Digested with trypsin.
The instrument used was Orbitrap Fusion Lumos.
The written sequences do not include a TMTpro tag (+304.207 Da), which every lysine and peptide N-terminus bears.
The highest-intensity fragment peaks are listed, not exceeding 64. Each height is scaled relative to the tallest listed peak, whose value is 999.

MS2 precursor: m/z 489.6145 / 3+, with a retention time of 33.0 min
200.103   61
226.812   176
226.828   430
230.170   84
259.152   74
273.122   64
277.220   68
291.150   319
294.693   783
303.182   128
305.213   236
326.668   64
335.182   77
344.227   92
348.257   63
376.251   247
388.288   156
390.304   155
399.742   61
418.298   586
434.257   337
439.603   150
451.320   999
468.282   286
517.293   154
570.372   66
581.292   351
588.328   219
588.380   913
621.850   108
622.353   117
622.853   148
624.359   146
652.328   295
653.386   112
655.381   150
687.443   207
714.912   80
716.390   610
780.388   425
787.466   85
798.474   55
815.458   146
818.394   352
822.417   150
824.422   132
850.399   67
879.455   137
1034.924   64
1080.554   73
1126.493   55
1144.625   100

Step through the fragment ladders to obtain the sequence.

For precursor m/z 489.6145 and charge 3+: neutral mass 1465.822 Da.

From a start of water plus a proton (19.018), the y ions read from the C-terminal end:
y1 451.320: +432.302 = K(+304.21)
y2 588.380: +137.060 = H
y3 687.443: +99.063 = V
From the final y ion to the whole peptide (MH+): 779.39 = a gap of unknown composition

b ions, from the N-terminus, starting at a proton (1.007):
b1 434.257: +433.250 = E with the terminal +304.21
b2 581.292: +147.035 = M(+15.99)
b3 652.328: +71.036 = A
b4 780.388: +128.060 = Q
b5 879.455: +99.067 = V
Whole peptide (MH+, less water) minus the last b ion: 569.36 = a gap (could be H + K(+304.21), in either order)

The peptide that matches is EM(+15.99)AQVHK, with a calculated mass of 1465.821 Da.

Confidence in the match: very strong
Annotated peaks:
| m/z | ion |
|---|---|
| 200.10 | int(AQ) |
| 294.69 | y2++ |
| 305.21 | intact tag |
| 344.23 | y3++ |
| 399.74 | y4-NH3++ |
| 434.26 | b1 |
| 451.32 | y1 |
| 468.28 | p-CH4SO+++ |
| 517.29 | y6++ |
| 570.37 | y2-H2O |
| 581.29 | b2 |
| 588.33 | b3-CH4SO |
| 588.38 | y2 |
| 652.33 | b3 |
| 687.44 | y3 |
| 716.39 | b4-CH4SO |
| 780.39 | b4 |
| 798.47 | y4-NH3 |
| 815.46 | b5-CH4SO |
| 879.46 | b5 |